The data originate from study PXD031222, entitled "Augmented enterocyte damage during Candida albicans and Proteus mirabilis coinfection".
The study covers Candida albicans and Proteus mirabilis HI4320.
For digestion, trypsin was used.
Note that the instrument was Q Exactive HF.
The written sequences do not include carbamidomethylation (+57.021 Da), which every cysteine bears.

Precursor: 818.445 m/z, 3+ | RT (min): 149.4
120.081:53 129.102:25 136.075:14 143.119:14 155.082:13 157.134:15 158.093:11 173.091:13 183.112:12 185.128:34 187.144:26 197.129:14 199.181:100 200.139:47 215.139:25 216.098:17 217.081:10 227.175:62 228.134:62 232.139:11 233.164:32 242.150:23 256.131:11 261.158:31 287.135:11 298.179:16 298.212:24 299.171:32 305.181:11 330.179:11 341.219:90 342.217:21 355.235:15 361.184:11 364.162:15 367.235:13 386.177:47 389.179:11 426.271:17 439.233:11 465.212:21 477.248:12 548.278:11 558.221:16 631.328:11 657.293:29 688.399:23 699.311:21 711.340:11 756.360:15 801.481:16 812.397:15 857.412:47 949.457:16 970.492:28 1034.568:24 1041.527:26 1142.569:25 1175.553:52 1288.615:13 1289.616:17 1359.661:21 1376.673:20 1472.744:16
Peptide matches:
1. IINLASQAGIIALPEHIAYCASK 0.99
Chemical formula: C110H181N29O32S
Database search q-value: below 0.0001
Residues whose order the peaks leave open: L4-I10, A12-L13, P14-E15, A18-Y19, A21-K23
Peaks accounted for: y3 at 305.181 | y4 at 465.212 | y6 at 699.311 | y7 at 812.397 | y8 at 949.457 | y10 at 1175.553 | y12 at 1359.661 | y13 at 1472.744 | b2 at 227.175 | b3 at 341.219 | y1-H2O at 129.102 | a2 at 199.181 | internal-AGI at 242.150 | internal-ASQ at 287.135 | internal-IIA at 298.212 | internal-NLA at 299.171 | internal-AGII at 355.235 | internal-PEH at 364.162 | internal-LPEH at 477.248 | internal-PEHIA at 548.278 | internal-PEHIAY at 711.340 | immonium Y at 136.075